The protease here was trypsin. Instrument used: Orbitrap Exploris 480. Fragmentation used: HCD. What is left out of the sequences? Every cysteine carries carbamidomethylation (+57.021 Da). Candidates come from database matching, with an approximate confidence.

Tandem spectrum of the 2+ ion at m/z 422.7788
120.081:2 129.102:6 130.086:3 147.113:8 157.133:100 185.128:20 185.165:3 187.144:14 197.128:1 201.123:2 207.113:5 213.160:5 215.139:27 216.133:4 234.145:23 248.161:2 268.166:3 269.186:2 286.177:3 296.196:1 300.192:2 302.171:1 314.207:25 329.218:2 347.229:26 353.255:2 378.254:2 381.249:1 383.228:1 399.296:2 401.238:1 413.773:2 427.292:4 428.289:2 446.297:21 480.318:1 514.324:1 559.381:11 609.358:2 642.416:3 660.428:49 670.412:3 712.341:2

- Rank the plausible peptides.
  AITLVLSK
Estimated probability: 90%
Close rivals: ALTIVISK, probability 10%
I/L variants: identical fragment masses.

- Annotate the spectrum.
  129.10 is y1-H2O | 130.09 is y1-NH3 | 147.11 is y1 | 157.13 is a2 | 185.13 is b2 | 185.17 is internal-LV-CO | 201.12 is internal-LS | 213.16 is internal-LV | 215.14 is y4-NH3^2+ | 216.13 is y2-H2O | 234.15 is y2 | 268.17 is b3-H2O | 286.18 is b3 | 296.20 is internal-TLV-H2O | 300.19 is internal-VLS | 314.21 is internal-TLV | 329.22 is y3-H2O | 347.23 is y3 | 378.25 is y7-H2O^2+ | 381.25 is b4-H2O | 413.77 is parent-H2O^2+ | 427.29 is internal-ITLV | 428.29 is y4-H2O | 446.30 is y4 | 480.32 is b5-H2O | 559.38 is y5 | 642.42 is y6-H2O | 660.43 is y6